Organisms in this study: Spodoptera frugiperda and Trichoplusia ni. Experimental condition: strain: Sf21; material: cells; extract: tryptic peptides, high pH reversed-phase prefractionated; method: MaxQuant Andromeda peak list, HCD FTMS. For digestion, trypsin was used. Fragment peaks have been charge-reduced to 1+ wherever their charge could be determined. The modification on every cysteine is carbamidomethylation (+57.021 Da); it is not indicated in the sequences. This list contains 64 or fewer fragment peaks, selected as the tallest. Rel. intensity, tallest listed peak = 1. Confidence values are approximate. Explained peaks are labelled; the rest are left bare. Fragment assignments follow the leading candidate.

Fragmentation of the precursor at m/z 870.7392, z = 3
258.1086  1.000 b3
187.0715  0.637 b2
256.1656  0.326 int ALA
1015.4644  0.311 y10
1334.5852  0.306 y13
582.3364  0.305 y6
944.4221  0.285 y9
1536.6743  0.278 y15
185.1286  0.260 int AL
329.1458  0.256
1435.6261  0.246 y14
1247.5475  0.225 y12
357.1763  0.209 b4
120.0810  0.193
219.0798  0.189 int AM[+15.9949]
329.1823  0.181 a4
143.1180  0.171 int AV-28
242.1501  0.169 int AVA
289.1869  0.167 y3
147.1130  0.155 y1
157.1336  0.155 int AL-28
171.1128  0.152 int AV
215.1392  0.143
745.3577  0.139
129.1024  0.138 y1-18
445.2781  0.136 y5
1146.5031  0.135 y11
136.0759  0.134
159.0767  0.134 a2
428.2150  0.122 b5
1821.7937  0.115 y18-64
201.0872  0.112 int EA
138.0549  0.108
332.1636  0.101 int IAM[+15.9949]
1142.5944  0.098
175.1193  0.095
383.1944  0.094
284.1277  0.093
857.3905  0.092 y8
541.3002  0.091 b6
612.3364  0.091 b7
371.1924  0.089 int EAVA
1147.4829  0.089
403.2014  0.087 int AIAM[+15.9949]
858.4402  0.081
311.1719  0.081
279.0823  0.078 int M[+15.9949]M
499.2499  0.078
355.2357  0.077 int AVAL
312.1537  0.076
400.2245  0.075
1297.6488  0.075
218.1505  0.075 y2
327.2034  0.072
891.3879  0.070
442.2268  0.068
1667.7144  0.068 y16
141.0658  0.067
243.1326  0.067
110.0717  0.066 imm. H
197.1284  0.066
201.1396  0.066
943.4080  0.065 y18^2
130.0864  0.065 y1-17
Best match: GEAVALAIAM[+15.9949]MTTSTMASCDHGVAAK
Estimated confidence: 0.90
Not ruled out: GEAVALAIAMM[+15.9949]TTSTMASCDHGVAAK [0.10]
Too few site-determining ions to place the modification firmly.
Modified residues: oxidation on M10; Matched intensity: 76%; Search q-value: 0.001; Species: Spodoptera frugiperda; Observed mass: 2609.196 Da; Stretches of unproven order: G1-E2, A9-M10, C19-D20, G22-V23